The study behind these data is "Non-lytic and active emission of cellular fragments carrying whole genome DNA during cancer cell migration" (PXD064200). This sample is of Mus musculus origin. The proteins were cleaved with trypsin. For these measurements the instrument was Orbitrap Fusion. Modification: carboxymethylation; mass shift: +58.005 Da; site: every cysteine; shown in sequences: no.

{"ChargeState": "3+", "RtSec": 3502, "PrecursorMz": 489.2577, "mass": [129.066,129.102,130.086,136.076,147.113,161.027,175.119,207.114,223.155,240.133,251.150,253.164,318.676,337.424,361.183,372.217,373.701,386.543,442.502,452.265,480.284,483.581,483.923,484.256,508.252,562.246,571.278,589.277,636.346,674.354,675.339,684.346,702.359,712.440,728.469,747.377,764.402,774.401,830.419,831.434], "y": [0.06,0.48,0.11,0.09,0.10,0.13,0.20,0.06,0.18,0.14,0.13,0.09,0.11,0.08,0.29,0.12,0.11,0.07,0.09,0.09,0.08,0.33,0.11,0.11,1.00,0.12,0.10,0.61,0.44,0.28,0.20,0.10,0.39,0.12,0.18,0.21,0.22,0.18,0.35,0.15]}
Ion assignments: 175.119 -> y(1), 253.164 -> b(2)-NH3, 318.676 -> y(5)++, 361.183 -> y(3), 373.701 -> y(6)-H2O++, 483.581 -> precursor-NH3+++, 508.252 -> y(4), 589.277 -> b(5), 636.346 -> y(5), 684.346 -> b(6)-H2O, 702.359 -> b(6), 747.377 -> y(6)-NH3, 764.402 -> y(6), 830.419 -> b(7)
ID: LRCASIQKFGER
How sure: 0.99
Mods: only the fixed ones
Intensity explained: 55%
Source protein: Albumin (ALB, P02769)
Measured neutral mass: 1464.751 Da
Residues whose order the peaks leave open: L1-S5, G10-E11